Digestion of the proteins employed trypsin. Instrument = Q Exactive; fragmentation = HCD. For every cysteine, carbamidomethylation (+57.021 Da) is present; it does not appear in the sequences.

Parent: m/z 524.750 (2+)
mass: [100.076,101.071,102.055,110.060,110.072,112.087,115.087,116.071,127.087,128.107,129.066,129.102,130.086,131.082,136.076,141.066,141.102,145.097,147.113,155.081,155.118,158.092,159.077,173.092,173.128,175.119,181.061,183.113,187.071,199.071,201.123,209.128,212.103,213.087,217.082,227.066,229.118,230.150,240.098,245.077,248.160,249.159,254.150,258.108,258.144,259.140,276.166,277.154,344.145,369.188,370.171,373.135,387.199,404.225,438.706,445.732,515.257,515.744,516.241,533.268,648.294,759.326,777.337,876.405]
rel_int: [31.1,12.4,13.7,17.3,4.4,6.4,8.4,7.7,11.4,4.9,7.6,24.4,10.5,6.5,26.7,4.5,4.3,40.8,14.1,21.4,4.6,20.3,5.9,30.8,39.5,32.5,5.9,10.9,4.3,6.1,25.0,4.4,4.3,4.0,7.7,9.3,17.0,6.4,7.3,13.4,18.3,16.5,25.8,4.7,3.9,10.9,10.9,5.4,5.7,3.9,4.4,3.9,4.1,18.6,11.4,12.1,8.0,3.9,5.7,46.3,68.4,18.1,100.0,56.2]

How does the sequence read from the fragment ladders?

A precursor at m/z 524.750 with charge 2+ means a neutral mass of 1047.485 Da.

y series | from C-terminus | start H2O + H+ (19.018):
y1 175.119: +156.101 = R
y2 276.166: +101.047 = T
y3 404.225: +128.059 = Q
y4 533.268: +129.043 = E
y5 648.294: +115.026 = D
y6 777.337: +129.043 = E
y7 876.405: +99.068 = V
How far from the last y ion to MH+? 172.09 = a gap (could be A + T, in either order)

Sequence with mass gaps: [172.09 Da]VEDEQTR.

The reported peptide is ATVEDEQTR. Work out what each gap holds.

172.09: AT, 172.085 by calculation
Total: 1047.483 Da calculated, 1047.485 Da from the precursor.

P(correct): 0.99
Ions assigned:
* 101.07 = immonium Q
* 102.06 = immonium E
* 112.09 = immonium R-NH3
* 145.10 = a2
* 155.08 = b2-H2O
* 158.09 = y1-NH3
* 173.09 = b2
* 173.13 = internal TV-CO
* 175.12 = y1
* 183.11 = internal TV-H2O
* 201.12 = internal TV
* 217.08 = internal ED-CO
* 227.07 = internal ED-H2O
* 229.12 = internal VE
* 240.10 = internal EQ-H2O
* 245.08 = internal ED
* 254.15 = b3-H2O
* 258.11 = internal EQ
* 259.14 = y2-NH3
* 276.17 = y2
* 344.15 = internal VED
* 373.14 = internal DEQ
* 387.20 = y3-NH3
* 404.23 = y3
* 438.71 = y7^2+
* 515.26 = y4-H2O
* 515.74 = prec-H2O^2+
* 516.24 = prec-NH3^2+
* 533.27 = y4
* 648.29 = y5
* 759.33 = y6-H2O
* 777.34 = y6
* 876.41 = y7